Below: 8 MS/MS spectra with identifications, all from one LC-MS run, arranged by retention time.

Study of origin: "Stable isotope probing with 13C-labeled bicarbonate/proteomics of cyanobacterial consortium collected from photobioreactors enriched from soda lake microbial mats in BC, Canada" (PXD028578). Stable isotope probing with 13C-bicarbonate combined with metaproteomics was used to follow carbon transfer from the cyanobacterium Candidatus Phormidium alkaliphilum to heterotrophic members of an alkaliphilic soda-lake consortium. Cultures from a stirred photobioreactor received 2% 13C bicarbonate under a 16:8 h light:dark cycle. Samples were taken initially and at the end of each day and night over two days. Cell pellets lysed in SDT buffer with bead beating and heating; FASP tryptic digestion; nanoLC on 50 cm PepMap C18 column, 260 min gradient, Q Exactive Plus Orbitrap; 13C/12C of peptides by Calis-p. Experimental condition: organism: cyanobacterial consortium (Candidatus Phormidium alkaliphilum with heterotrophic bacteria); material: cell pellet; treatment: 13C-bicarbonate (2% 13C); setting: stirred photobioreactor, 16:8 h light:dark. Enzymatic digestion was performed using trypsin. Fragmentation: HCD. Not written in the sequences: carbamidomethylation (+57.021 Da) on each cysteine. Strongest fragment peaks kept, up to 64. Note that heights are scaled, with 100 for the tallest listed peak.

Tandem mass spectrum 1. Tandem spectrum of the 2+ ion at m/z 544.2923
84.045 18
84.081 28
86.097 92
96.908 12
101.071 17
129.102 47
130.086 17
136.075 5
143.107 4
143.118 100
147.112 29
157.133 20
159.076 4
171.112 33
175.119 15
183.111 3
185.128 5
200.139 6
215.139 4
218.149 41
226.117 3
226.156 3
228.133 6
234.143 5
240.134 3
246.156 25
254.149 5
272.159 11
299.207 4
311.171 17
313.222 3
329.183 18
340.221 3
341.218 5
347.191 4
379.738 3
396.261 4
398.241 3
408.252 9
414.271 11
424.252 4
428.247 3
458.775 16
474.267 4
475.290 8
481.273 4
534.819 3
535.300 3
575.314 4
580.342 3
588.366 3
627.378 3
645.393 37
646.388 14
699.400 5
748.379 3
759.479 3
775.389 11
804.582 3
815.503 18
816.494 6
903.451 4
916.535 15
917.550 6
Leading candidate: ALQEATLDAR (confidence 0.98)
Explained intensity: 26%
Measured neutral mass: 1086.570 Da
Order taken from the database: A1-L2, E4-A5, L7-D8
Matched peaks:
84.045 18 Imm-E-H2O
84.081 28 ?
86.097 92 Imm-L/I
96.908 12 ?
101.071 17 Imm-Q
129.102 47 ?
130.086 17 ?
136.075 5 ?
143.107 4 ?
143.118 100 ?
147.112 29 ?
157.133 20 a2
159.076 4 ?
171.112 33 ?
175.119 15 y1
183.111 3 ?
185.128 5 b2
200.139 6 ?
215.139 4 ?
218.149 41 ?
226.117 3 ?
226.156 3 ?
228.133 6 ?
234.143 5 ?
240.134 3 ?
246.156 25 y2
254.149 5 ?
272.159 11 ?
299.207 4 ?
311.171 17 ?
313.222 3 ?
329.183 18 ?
340.221 3 ?
341.218 5 ?
347.191 4 ?
379.738 3 ?
396.261 4 ?
398.241 3 ?
408.252 9 ?
414.271 11 ?
424.252 4 ?
428.247 3 ?
458.775 16 ?
474.267 4 y4
475.290 8 ?
481.273 4 ?
534.819 3 ?
535.300 3 ?
575.314 4 y5
580.342 3 ?
588.366 3 ?
627.378 3 ?
645.393 37 ?
646.388 14 ?
699.400 5 ?
748.379 3 ?
759.479 3 ?
775.389 11 y7
804.582 3 ?
815.503 18 ?
816.494 6 ?
903.451 4 y8
916.535 15 ?
917.550 6 ?

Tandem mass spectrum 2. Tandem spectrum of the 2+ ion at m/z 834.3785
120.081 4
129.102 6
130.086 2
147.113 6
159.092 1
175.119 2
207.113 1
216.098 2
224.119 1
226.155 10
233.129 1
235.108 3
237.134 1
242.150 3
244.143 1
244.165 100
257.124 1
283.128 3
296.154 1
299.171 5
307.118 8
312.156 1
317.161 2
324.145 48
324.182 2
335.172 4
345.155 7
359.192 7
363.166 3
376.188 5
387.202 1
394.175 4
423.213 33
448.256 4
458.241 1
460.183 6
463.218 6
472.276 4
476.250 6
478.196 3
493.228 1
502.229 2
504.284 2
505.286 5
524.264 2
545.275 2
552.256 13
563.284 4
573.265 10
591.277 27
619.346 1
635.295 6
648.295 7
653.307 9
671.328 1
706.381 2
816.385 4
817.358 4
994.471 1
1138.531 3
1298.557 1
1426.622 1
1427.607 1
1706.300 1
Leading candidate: LQGACGSCPSSAMTLK (confidence 0.90)
Explained intensity: 7%
Measured neutral mass: 1666.742 Da
Order taken from the database: L1-Q2, G6-S7, C8-L15
Matched peaks:
120.081 4 ?
129.102 6 y1-H2O
130.086 2 y1-NH3
147.113 6 y1
159.092 1 ?
175.119 2 ?
207.113 1 ?
216.098 2 ?
224.119 1 ?
226.155 10 ?
233.129 1 ?
235.108 3 ?
237.134 1 ?
242.150 3 b2
244.143 1 ?
244.165 100 ?
257.124 1 ?
283.128 3 ?
296.154 1 ?
299.171 5 b3
307.118 8 ?
312.156 1 ?
317.161 2 ?
324.145 48 ?
324.182 2 ?
335.172 4 ?
345.155 7 ?
359.192 7 ?
363.166 3 ?
376.188 5 ?
387.202 1 ?
394.175 4 ?
423.213 33 ?
448.256 4 ?
458.241 1 ?
460.183 6 ?
463.218 6 ?
472.276 4 ?
476.250 6 ?
478.196 3 ?
493.228 1 ?
502.229 2 ?
504.284 2 ?
505.286 5 ?
524.264 2 ?
545.275 2 ?
552.256 13 ?
563.284 4 ?
573.265 10 ?
591.277 27 ?
619.346 1 ?
635.295 6 ?
648.295 7 ?
653.307 9 ?
671.328 1 ?
706.381 2 ?
816.385 4 ?
817.358 4 ?
994.471 1 y9
1138.531 3 y11
1298.557 1 y12
1426.622 1 y14
1427.607 1 ?
1706.300 1 ?

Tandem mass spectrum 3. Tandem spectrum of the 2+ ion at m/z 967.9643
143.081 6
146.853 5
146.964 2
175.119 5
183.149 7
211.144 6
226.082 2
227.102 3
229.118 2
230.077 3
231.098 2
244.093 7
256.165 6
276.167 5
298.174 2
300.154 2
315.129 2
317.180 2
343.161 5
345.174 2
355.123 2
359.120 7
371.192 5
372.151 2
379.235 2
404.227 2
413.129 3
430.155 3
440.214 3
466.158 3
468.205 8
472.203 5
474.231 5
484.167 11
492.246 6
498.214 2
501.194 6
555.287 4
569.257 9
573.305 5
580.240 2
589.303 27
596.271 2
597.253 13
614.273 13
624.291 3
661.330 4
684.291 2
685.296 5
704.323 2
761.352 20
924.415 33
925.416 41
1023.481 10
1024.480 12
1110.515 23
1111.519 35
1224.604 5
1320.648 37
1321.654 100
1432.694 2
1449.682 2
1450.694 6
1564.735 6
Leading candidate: AALDDEPISVYGDGQQTR (confidence 0.90)
Explained intensity: 40%
Measured neutral mass: 1933.914 Da
Order taken from the database: P7-I8, G14-Q15
Matched peaks:
143.081 6 b2
146.853 5 ?
146.964 2 ?
175.119 5 y1
183.149 7 ?
211.144 6 ?
226.082 2 ?
227.102 3 ?
229.118 2 ?
230.077 3 internal-GDG
231.098 2 ?
244.093 7 ?
256.165 6 b3
276.167 5 y2
298.174 2 internal-PIS
300.154 2 internal-ALD
315.129 2 ?
317.180 2 ?
343.161 5 ?
345.174 2 ?
355.123 2 ?
359.120 7 ?
371.192 5 b4
372.151 2 ?
379.235 2 ?
404.227 2 y3
413.129 3 ?
430.155 3 ?
440.214 3 ?
466.158 3 ?
468.205 8 b5-H2O
472.203 5 ?
474.231 5 ?
484.167 11 ?
492.246 6 ?
498.214 2 ?
501.194 6 ?
555.287 4 ?
569.257 9 ?
573.305 5 ?
580.240 2 ?
589.303 27 y5
596.271 2 ?
597.253 13 b6-H2O
614.273 13 ?
624.291 3 ?
661.330 4 ?
684.291 2 ?
685.296 5 ?
704.323 2 y6
761.352 20 y7
924.415 33 y8
925.416 41 ?
1023.481 10 y9
1024.480 12 y9 M+1
1110.515 23 y10
1111.519 35 ?
1224.604 5 ?
1320.648 37 y12
1321.654 100 ?
1432.694 2 ?
1449.682 2 y13
1450.694 6 ?
1564.735 6 y14

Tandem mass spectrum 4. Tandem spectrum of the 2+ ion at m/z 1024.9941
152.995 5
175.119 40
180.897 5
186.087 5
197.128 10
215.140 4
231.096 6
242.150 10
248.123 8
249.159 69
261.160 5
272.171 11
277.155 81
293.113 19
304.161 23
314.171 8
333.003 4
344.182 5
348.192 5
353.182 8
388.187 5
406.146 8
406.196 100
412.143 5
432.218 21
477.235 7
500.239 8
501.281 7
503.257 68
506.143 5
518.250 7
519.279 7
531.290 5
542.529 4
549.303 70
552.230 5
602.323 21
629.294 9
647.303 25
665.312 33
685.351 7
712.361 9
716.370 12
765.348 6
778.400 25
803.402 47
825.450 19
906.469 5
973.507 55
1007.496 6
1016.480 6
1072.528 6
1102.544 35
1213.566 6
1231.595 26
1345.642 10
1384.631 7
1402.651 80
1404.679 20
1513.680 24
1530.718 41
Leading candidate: LYEIQGNEEGLSNVAQER (confidence 0.99)
Explained intensity: 68%
Measured neutral mass: 2047.974 Da
Order taken from the database: L1-Y2, G10-L11
Matched peaks:
152.995 5 ?
175.119 40 y1
180.897 5 ?
186.087 5 internal-QG
197.128 10 ?
215.140 4 ?
231.096 6 ?
242.150 10 internal-IQ
248.123 8 ?
249.159 69 a2
261.160 5 ?
272.171 11 ?
277.155 81 b2
293.113 19 internal-YE
304.161 23 y2
314.171 8 ?
333.003 4 ?
344.182 5 ?
348.192 5 ?
353.182 8 ?
388.187 5 b3-H2O
406.146 8 ?
406.196 100 b3
412.143 5 ?
432.218 21 y3
477.235 7 ?
500.239 8 ?
501.281 7 ?
503.257 68 y4
506.143 5 ?
518.250 7 ?
519.279 7 b4
531.290 5 ?
542.529 4 ?
549.303 70 ?
552.230 5 ?
602.323 21 y5
629.294 9 ?
647.303 25 ?
665.312 33 ?
685.351 7 ?
712.361 9 ?
716.370 12 y6
765.348 6 ?
778.400 25 ?
803.402 47 y7
825.450 19 ?
906.469 5 ?
973.507 55 y9
1007.496 6 ?
1016.480 6 parent-NH3(2+)
1072.528 6 ?
1102.544 35 y10
1213.566 6 y11-H2O
1231.595 26 y11
1345.642 10 y12
1384.631 7 y13-H2O
1402.651 80 y13
1404.679 20 ?
1513.680 24 y14-NH3
1530.718 41 y14

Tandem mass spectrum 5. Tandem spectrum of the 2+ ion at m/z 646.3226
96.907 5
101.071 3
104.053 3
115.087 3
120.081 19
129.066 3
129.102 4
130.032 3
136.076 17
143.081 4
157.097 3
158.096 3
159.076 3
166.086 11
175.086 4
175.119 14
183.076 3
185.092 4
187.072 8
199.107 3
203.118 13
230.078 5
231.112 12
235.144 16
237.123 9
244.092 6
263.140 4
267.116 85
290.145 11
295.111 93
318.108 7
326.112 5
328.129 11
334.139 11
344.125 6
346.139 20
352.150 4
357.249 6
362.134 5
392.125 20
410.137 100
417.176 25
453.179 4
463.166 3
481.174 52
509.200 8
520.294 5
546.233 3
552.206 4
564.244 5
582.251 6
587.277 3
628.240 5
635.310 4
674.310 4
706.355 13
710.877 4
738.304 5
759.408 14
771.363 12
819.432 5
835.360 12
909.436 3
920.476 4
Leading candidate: AANDTIADMLTR (confidence 0.90)
Explained intensity: 8%
Measured neutral mass: 1290.631 Da
Order taken from the database: N3-D4, M9-T11
Matched peaks:
96.907 5 ?
101.071 3 ?
104.053 3 Imm-M
115.087 3 a2
120.081 19 ?
129.066 3 ?
129.102 4 ?
130.032 3 ?
136.076 17 ?
143.081 4 b2
157.097 3 ?
158.096 3 y1-NH3
159.076 3 ?
166.086 11 ?
175.086 4 ?
175.119 14 y1
183.076 3 ?
185.092 4 ?
187.072 8 ?
199.107 3 ?
203.118 13 ?
230.078 5 ?
231.112 12 ?
235.144 16 ?
237.123 9 ?
244.092 6 ?
263.140 4 ?
267.116 85 ?
290.145 11 ?
295.111 93 ?
318.108 7 ?
326.112 5 ?
328.129 11 ?
334.139 11 ?
344.125 6 ?
346.139 20 ?
352.150 4 ?
357.249 6 ?
362.134 5 ?
392.125 20 ?
410.137 100 ?
417.176 25 ?
453.179 4 ?
463.166 3 ?
481.174 52 ?
509.200 8 ?
520.294 5 y4
546.233 3 ?
552.206 4 ?
564.244 5 ?
582.251 6 ?
587.277 3 ?
628.240 5 ?
635.310 4 y5
674.310 4 ?
706.355 13 y6
710.877 4 ?
738.304 5 ?
759.408 14 ?
771.363 12 ?
819.432 5 y7
835.360 12 ?
909.436 3 ?
920.476 4 y8

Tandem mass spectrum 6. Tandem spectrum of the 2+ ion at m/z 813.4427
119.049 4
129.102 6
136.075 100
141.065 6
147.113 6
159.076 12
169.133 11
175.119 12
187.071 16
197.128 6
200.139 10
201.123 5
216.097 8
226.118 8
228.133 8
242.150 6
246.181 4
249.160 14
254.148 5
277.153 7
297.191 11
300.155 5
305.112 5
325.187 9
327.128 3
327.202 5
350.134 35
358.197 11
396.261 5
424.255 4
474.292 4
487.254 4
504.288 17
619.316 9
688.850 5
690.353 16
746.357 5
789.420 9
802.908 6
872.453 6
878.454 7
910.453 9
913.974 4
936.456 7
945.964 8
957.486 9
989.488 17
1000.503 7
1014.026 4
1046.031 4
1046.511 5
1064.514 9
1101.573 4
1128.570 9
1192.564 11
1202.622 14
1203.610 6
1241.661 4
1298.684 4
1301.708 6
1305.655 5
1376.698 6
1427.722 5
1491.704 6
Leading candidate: AGPVVTDEGNLVIDVK (confidence 0.90)
Explained intensity: 12%
Measured neutral mass: 1624.871 Da
Order taken from the database: A1-P3, D7-V12, I13-D14
Matched peaks:
119.049 4 ?
129.102 6 y1-H2O
136.075 100 ?
141.065 6 ?
147.113 6 y1
159.076 12 ?
169.133 11 ?
175.119 12 ?
187.071 16 ?
197.128 6 ?
200.139 10 ?
201.123 5 ?
216.097 8 ?
226.118 8 b3
228.133 8 ?
242.150 6 ?
246.181 4 y2
249.160 14 ?
254.148 5 ?
277.153 7 ?
297.191 11 a4
300.155 5 ?
305.112 5 ?
325.187 9 b4
327.128 3 ?
327.202 5 ?
350.134 35 ?
358.197 11 ?
396.261 5 a5
424.255 4 b5
474.292 4 y4
487.254 4 ?
504.288 17 ?
619.316 9 ?
688.850 5 ?
690.353 16 ?
746.357 5 ?
789.420 9 ?
802.908 6 ?
872.453 6 ?
878.454 7 ?
910.453 9 ?
913.974 4 ?
936.456 7 ?
945.964 8 ?
957.486 9 ?
989.488 17 ?
1000.503 7 ?
1014.026 4 ?
1046.031 4 ?
1046.511 5 ?
1064.514 9 ?
1101.573 4 y10
1128.570 9 ?
1192.564 11 ?
1202.622 14 y11
1203.610 6 ?
1241.661 4 ?
1298.684 4 ?
1301.708 6 ?
1305.655 5 ?
1376.698 6 ?
1427.722 5 ?
1491.704 6 ?
Apparently also in the isolation window: GEYLSASQLDALQQM(+15.99)VADSNKR/3 at m/z 814.06, with y1 175.119, b2 187.071, b3 350.134, y4 504.288, y5 619.316, y6 690.353, y7 789.420, y8 936.456, y9 1064.514, y11 1305.655, y12 1376.698

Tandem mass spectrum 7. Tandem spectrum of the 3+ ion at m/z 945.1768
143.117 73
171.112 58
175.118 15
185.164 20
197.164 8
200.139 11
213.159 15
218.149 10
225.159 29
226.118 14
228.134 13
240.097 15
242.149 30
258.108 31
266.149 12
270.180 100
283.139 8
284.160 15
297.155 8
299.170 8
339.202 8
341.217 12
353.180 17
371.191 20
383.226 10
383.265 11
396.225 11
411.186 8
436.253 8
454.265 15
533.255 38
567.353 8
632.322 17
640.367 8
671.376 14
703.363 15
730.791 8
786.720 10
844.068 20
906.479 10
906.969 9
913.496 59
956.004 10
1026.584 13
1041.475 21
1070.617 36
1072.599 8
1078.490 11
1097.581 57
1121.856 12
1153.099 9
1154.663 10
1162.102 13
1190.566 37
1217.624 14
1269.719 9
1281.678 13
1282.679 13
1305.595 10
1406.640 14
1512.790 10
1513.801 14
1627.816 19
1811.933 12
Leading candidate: GIVLQEPSVVAIDQDDKLPLAVGEEAK (confidence 0.99)
Explained intensity: 69%
Measured neutral mass: 2832.509 Da
Order taken from the database: G1-I2, P7-V9, A11-I12, Q14-D16, P19-L20, G23-E25, A26-K27
Matched peaks:
143.117 73 a2
171.112 58 b2
175.118 15 ?
185.164 20 internal-IV-CO
197.164 8 ?
200.139 11 y2-H2O
213.159 15 internal-IV
218.149 10 y2
225.159 29 ?
226.118 14 ?
228.134 13 internal-AVG
240.097 15 internal-QE-H2O
242.149 30 internal-LQ
258.108 31 internal-QE
266.149 12 internal-PSV-H2O
270.180 100 b3
283.139 8 ?
284.160 15 internal-PSV
297.155 8 ?
299.170 8 ?
339.202 8 ?
341.217 12 internal-VLQ
353.180 17 internal-LQE-H2O
371.191 20 internal-LQE
383.226 10 internal-PSVV
383.265 11 b4
396.225 11 ?
411.186 8 ?
436.253 8 ?
454.265 15 internal-DKLP
533.255 38 y5
567.353 8 ?
632.322 17 y6
640.367 8 b6
671.376 14 ?
703.363 15 y7
730.791 8 ?
786.720 10 ?
844.068 20 ?
906.479 10 y17(2+)
906.969 9 ?
913.496 59 y9
956.004 10 y18(2+)
1026.584 13 y10
1041.475 21 ?
1070.617 36 ?
1072.599 8 ?
1078.490 11 ?
1097.581 57 y21(2+)
1121.856 12 ?
1153.099 9 y22-H2O(2+)
1154.663 10 y11
1162.102 13 y22(2+)
1190.566 37 ?
1217.624 14 y23-NH3(2+)
1269.719 9 ?
1281.678 13 ?
1282.679 13 y24(2+)
1305.595 10 ?
1406.640 14 ?
1512.790 10 y14
1513.801 14 y14 M+1
1627.816 19 y15
1811.933 12 y17

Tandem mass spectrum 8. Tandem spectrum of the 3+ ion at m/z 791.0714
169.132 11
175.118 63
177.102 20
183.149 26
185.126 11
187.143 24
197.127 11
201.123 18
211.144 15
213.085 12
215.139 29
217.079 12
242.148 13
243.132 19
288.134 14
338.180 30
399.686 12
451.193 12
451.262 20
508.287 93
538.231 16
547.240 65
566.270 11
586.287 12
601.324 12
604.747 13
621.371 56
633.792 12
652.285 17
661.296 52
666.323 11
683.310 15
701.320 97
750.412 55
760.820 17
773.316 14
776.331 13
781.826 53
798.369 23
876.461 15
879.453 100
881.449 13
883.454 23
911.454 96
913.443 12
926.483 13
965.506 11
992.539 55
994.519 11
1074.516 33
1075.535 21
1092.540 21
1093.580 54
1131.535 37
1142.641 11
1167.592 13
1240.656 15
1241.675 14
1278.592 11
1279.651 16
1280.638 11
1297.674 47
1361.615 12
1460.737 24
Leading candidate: VRSENDPIYGFTLEEIGLYR (confidence 0.99)
Explained intensity: 67%
Measured neutral mass: 2370.192 Da
Order taken from the database: V1-N5
Matched peaks:
169.132 11 ?
175.118 63 y1
177.102 20 ?
183.149 26 internal-PI-CO
185.126 11 ?
187.143 24 internal-TL-CO
197.127 11 internal-TL-H2O
201.123 18 ?
211.144 15 internal-PI
213.085 12 internal-DP
215.139 29 internal-TL
217.079 12 internal-SE
242.148 13 ?
243.132 19 internal-LE
288.134 14 ?
338.180 30 y2
399.686 12 b7(2+)
451.193 12 ?
451.262 20 y3
508.287 93 y4
538.231 16 ?
547.240 65 ?
566.270 11 b10(2+)
586.287 12 b5
601.324 12 ?
604.747 13 ?
621.371 56 y5
633.792 12 ?
652.285 17 ?
661.296 52 ?
666.323 11 ?
683.310 15 b6-H2O
701.320 97 b6
750.412 55 y6
760.820 17 ?
773.316 14 ?
776.331 13 ?
781.826 53 ?
798.369 23 b7
876.461 15 ?
879.453 100 y7
881.449 13 ?
883.454 23 a8
911.454 96 b8
913.443 12 ?
926.483 13 ?
965.506 11 ?
992.539 55 y8
994.519 11 ?
1074.516 33 b9
1075.535 21 ?
1092.540 21 ?
1093.580 54 y9
1131.535 37 b10
1142.641 11 ?
1167.592 13 ?
1240.656 15 y10
1241.675 14 ?
1278.592 11 b11
1279.651 16 y11-H2O
1280.638 11 y11-NH3
1297.674 47 y11
1361.615 12 ?
1460.737 24 y12